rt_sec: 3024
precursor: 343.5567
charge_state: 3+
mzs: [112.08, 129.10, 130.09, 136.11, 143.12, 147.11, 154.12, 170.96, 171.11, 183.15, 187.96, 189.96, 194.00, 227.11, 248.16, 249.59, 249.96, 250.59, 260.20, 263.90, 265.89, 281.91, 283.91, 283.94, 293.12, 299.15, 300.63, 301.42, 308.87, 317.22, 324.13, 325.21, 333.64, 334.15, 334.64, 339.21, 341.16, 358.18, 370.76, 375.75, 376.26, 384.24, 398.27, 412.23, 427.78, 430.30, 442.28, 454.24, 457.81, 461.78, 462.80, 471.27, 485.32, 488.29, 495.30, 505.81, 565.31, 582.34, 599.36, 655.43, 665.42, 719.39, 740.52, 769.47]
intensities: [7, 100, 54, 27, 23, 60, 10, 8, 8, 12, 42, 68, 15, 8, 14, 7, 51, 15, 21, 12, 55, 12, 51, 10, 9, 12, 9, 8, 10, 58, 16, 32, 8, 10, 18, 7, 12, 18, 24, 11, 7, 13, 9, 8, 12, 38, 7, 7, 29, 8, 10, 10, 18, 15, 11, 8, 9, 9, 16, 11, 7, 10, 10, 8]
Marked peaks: 147.11 [y1 +K] | 260.20 [y2 +L] | 317.22 [y3 +G] | 430.30 [y4 +L] | 457.81 [y8^2] | 358.18 [b3 +NSR] | 471.27 [b4 +I] | 599.36 [b5 +K] | 769.47 [b7 +LG] | 129.10 [y1-H2O] | 130.09 [y1-NH3] | 341.16 [b3-NH3] | 454.24 [b4-NH3] | 582.34 [b5-NH3] | 485.32 [internal-SRIK]
Top candidate: NSRIKLGLK (50%); NSRIKLGIK (50%)
The I/L forms fit the peaks equally well.
Neutral mass: 1027.648 Da

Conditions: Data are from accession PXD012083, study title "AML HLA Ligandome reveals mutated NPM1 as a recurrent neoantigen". Sample: Homo sapiens. Sample details: material: peripheral blood mononuclear cells; clinical group: acute myeloid leukemia; extract: HLA-bound peptides (immunoprecipitation). No protease was added before measurement. MS2 fragmentation method: HCD.